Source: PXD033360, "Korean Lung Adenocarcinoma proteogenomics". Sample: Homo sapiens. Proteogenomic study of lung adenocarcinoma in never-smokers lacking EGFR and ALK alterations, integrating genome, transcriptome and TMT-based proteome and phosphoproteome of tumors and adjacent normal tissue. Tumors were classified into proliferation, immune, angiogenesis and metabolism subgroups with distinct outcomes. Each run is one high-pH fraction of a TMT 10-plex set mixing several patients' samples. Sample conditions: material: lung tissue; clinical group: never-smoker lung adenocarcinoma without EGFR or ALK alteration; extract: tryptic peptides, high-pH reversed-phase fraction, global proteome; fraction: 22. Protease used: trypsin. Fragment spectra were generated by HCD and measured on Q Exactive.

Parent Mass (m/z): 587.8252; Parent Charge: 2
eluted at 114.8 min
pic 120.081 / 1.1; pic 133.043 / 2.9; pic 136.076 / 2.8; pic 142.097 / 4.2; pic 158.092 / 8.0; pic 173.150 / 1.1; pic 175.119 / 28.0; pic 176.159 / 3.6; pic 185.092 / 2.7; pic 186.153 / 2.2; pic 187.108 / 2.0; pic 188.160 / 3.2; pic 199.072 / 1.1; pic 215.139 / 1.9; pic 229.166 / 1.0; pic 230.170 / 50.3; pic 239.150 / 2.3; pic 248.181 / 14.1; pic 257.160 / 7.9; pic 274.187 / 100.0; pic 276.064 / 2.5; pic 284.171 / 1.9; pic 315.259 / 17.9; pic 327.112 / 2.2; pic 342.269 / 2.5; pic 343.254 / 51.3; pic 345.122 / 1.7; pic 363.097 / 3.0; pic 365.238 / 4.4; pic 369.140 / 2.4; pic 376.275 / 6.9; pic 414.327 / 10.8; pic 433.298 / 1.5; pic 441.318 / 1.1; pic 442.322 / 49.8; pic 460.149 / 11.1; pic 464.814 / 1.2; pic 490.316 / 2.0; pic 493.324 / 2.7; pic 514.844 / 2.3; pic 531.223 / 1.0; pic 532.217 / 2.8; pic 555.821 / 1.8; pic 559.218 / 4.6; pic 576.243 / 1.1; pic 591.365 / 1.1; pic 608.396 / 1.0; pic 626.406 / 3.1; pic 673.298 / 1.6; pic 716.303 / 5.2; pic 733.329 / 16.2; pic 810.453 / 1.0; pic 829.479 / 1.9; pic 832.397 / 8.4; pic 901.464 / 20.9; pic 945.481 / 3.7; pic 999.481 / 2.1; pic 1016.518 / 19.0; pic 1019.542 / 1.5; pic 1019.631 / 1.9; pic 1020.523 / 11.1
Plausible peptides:
  [TMT6plex]-LVPSC[Carbamidomethyl]DVR | very strong
Mods: a TMT 6/10/11-plex tag on the N-terminus and carbamidomethylation on C5
Elemental formula: C47[13C]4H88N13[15N]O15S
Calculated mass: 1173.6379 Da
Precursor mass error: -1.7 ppm
Explained intensity: 78%
Cleavages seen: 5 of 7
Order not fixed by the main ion series: P3-S4, C5-D6
Fragment ions: y1 = 175.119, y2 = 274.187, y6 = 733.329, y7 = 832.397, b1 = 343.254, b2 = 442.322, b4 = 626.406, b6 = 901.464, y1-NH3 = 158.092, y2-NH3 = 257.160, y4-NH3 = 532.217, y6-NH3 = 716.303, b4-H2O = 608.396, a1 = 315.259, a2 = 414.327, int. PS = 185.092, int. C[Carbamidomethyl]D = 276.064, int. PSC[Carbamidomethyl]-H2O = 327.112, int. PSC[Carbamidomethyl] = 345.122, int. SC[Carbamidomethyl]D = 363.097, int. PSC[Carbamidomethyl]D = 460.149, int. PSC[Carbamidomethyl]DV = 559.218, C(cam) immonium = 133.043, whole tag = 230.170